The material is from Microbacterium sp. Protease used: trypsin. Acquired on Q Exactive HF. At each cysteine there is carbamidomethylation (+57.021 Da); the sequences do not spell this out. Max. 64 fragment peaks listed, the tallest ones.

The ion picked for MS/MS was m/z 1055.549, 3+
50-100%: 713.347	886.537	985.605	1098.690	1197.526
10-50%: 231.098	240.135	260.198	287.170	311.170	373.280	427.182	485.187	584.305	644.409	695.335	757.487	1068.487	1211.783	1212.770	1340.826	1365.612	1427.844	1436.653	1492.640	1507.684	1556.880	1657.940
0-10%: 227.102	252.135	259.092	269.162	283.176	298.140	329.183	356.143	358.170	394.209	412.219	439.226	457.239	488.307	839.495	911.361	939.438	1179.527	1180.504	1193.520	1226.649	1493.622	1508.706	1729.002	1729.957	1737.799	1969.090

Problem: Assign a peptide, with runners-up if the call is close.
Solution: KGTPAEEPEEEPAAATESELLVEIRDLLK
Est. probability: 99%

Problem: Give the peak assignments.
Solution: [(227.102, "internal EP"), (231.098, "internal TE"), (240.135, "internal PAA"), (259.092, "internal EE"), (260.198, "y2"), (269.162, "b3-H2O"), (287.170, "b3"), (298.140, "internal PAE"), (311.170, "internal PAAA"), (356.143, "internal EEP"), (373.280, "y3"), (412.219, "internal PAAAT"), (427.182, "internal PAEE"), (485.187, "internal EEPE"), (488.307, "y4"), (584.305, "b6"), (644.409, "y5"), (695.335, "b7-H2O"), (713.347, "b7"), (757.487, "y6"), (886.537, "y7"), (939.438, "b9"), (985.605, "y8"), (1068.487, "b10"), (1098.690, "y9"), (1179.527, "b11-H2O"), (1180.504, "b11-NH3"), (1197.526, "b11"), (1211.783, "y10"), (1226.649, "y22^2+"), (1340.826, "y11"), (1365.612, "b13"), (1427.844, "y12"), (1436.653, "b14"), (1507.684, "b15"), (1556.880, "y13"), (1657.940, "y14"), (1729.002, "y15"), (1737.799, "b17")]

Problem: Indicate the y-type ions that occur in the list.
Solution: y2, y3, y4, y5, y6, y7, y8, y9, y10, y11, y12, y13, y14, y15 and y22.